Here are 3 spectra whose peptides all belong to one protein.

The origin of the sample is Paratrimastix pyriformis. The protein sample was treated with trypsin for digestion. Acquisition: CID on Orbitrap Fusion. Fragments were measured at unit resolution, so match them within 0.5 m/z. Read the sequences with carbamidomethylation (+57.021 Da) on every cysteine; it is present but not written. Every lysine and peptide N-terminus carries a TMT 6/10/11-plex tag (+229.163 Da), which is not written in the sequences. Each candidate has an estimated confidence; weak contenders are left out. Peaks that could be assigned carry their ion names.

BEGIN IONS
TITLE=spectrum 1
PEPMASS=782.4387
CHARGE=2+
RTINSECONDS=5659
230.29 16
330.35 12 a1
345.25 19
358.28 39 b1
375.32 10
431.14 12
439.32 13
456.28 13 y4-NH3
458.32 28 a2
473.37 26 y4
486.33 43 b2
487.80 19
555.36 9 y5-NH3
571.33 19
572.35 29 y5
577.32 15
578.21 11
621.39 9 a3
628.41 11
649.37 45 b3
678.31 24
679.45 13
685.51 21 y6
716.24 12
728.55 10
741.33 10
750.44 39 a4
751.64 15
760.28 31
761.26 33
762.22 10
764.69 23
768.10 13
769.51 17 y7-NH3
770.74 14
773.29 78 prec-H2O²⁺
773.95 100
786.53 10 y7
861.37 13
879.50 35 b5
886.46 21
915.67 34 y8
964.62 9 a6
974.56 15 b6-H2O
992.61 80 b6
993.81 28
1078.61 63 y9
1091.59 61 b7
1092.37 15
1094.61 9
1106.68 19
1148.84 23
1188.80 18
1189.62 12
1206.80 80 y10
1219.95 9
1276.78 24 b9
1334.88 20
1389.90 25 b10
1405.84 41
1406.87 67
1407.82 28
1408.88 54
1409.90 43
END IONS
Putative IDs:
1. QQYETLVGQLR (confidence 0.99)

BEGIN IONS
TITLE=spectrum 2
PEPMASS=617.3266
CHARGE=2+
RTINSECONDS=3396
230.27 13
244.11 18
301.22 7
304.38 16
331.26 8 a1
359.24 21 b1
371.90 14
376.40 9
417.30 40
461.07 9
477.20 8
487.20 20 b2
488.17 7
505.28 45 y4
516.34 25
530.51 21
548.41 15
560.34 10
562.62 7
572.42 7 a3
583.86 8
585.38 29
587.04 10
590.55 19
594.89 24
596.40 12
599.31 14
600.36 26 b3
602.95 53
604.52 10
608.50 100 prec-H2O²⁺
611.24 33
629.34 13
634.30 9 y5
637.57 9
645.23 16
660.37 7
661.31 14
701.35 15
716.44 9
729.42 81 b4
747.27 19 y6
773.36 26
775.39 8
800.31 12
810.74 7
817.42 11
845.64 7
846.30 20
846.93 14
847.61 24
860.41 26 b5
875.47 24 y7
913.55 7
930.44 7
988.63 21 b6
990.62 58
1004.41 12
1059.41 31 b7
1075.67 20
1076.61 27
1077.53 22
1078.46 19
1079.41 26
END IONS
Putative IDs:
1. EQLEMQAR (confidence 0.99)

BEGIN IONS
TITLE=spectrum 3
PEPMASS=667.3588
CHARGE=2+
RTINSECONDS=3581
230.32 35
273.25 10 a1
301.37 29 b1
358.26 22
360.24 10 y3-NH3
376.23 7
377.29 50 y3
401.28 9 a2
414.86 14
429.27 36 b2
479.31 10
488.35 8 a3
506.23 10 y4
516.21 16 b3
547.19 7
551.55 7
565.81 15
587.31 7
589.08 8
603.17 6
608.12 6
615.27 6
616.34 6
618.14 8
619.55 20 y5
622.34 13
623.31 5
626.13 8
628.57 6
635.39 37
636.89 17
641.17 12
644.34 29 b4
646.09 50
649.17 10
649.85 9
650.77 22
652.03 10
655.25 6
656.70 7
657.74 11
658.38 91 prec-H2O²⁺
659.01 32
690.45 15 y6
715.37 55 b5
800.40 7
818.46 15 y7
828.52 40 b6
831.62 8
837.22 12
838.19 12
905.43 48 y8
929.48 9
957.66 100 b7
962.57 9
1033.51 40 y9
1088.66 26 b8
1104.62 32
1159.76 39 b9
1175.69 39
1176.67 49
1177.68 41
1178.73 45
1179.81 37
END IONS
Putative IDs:
1. AQSQALEMAR (confidence 0.99)

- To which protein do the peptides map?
  Uncharacterized protein (PAPYR_629, A0ABQ8UZ27).